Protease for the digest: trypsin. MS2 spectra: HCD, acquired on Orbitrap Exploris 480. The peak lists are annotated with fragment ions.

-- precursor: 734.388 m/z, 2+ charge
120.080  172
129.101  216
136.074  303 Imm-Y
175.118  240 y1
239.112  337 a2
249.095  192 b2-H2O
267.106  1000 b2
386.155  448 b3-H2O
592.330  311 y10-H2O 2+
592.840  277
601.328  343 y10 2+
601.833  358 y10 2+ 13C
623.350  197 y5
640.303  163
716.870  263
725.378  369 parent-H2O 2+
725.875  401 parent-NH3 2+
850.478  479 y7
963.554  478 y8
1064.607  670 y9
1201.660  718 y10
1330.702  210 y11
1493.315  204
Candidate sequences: {"HEHTLNLTALYR": "99%"}
PTMs: none; Formula: C65H102N20O19; Monoisotopic mass: 1466.7630 Da; Bonds covered: 7 of 11; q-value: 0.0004